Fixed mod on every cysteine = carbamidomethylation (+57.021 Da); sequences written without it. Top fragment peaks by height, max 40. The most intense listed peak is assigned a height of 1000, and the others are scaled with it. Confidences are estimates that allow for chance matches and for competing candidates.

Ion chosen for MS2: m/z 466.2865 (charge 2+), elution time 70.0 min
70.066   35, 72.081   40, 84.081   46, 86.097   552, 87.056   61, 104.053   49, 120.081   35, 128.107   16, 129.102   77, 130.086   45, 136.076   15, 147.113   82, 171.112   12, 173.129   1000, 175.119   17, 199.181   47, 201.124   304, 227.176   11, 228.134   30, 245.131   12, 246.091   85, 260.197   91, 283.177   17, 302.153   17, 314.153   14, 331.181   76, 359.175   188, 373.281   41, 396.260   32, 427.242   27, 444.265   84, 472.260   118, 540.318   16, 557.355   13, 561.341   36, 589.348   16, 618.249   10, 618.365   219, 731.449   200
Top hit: SLLGGMLIK - 99%
Theoretical neutral mass: 930.5572 Da
Precursor mass error: +1.3 ppm
Matched intensity: 83%
Ion assignments: 147.11 (y1) | 260.20 (y2) | 373.28 (y3) | 561.34 (y5) | 618.37 (y6) | 731.45 (y7) | 201.12 (b2) | 129.10 (y1-18) | 130.09 (y1-17) | 173.13 (a2) | 171.11 (int(LG)) | 199.18 (int(LL-28)) | 227.18 (int(LL)) | 228.13 (int(LGG)) | 245.13 (int(ML)) | 246.09 (int(GGM)) | 302.15 (int(GML)) | 359.18 (int(LGGM)) | 84.08 (immonium K-17) | 86.10 (immonium L/I) | 104.05 (immonium M)

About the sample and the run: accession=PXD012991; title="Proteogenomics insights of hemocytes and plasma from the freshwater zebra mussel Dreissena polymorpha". This sample is of Dreissena polymorpha origin. Cleaved with trypsin. Instrument | Q Exactive.